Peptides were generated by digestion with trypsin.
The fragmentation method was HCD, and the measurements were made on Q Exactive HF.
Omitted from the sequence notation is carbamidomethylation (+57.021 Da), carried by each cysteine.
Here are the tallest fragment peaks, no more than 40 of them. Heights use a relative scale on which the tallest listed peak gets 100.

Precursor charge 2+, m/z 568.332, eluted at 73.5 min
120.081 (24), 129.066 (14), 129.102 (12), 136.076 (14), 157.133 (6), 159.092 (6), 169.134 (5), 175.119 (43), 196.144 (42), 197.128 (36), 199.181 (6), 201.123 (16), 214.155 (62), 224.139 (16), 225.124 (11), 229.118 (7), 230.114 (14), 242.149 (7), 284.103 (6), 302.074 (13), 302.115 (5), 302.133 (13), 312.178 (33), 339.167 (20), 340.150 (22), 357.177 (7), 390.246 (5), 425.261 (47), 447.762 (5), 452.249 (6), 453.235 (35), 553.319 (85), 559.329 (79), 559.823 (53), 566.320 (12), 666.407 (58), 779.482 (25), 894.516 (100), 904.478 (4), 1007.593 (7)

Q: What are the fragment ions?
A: 175.12 -> y(1), 312.18 -> y(2), 425.26 -> y(3), 553.32 -> y(4), 666.41 -> y(5), 779.48 -> y(6), 390.25 -> y(6) 2+, 894.52 -> y(7), 447.76 -> y(7) 2+, 1007.59 -> y(8), 242.15 -> b(2), 357.18 -> b(3), 224.14 -> b(2)-H2O, 225.12 -> b(2)-NH3, 339.17 -> b(3)-H2O, 340.15 -> b(3)-NH3, 452.25 -> b(4)-H2O, 453.24 -> b(4)-NH3, 566.32 -> b(5)-NH3, 214.16 -> a(2), 559.33 -> precursor-H2O 2+, 559.82 -> precursor-NH3 2+, 201.12 -> int. ID-CO, 229.12 -> int. ID

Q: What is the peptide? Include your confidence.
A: QIDLLQLHR (confident)

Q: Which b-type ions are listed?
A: b2 and b3.

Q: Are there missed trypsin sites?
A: None present.

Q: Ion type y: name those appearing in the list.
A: y1, y2, y3, y4, y5, y6, y7 and y8.